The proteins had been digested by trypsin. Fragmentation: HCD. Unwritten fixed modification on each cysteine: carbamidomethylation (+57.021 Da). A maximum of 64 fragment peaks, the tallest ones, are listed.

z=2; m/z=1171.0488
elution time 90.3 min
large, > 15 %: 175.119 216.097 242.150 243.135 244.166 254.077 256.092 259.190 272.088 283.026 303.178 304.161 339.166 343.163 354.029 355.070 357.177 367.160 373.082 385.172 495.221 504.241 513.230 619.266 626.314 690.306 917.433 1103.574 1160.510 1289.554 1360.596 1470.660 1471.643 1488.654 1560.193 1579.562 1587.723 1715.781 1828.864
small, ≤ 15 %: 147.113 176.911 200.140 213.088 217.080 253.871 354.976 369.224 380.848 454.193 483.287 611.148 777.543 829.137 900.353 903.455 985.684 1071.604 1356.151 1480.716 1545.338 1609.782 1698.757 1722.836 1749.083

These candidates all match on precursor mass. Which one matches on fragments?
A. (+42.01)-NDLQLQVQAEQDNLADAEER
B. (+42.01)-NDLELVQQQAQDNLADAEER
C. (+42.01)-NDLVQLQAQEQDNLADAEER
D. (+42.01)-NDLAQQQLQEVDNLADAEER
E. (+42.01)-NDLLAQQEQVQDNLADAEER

Answer: A, (+42.01)-NDLQLQVQAEQDNLADAEER.

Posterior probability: 0.99
Identified fragments: 175.119 -> y1+, 304.161 -> y2+, 504.241 -> y4+, 619.266 -> y5+, 690.306 -> y6+, 917.433 -> y8+, 1160.510 -> y10+, 1289.554 -> y11+, 1360.596 -> y12+, 1488.654 -> y13+, 1587.723 -> y14+, 1715.781 -> y15+, 1828.864 -> y16+, 272.088 -> b2+, 385.172 -> b3+, 513.230 -> b4+, 626.314 -> b5+, 1722.836 -> b15+, 1698.757 -> y15-NH3+, 254.077 -> b2-H2O+, 367.160 -> b3-H2O+, 495.221 -> b4-H2O+, 357.177 -> a3+, 242.150 -> internal-LQ, 343.163 -> internal-DNL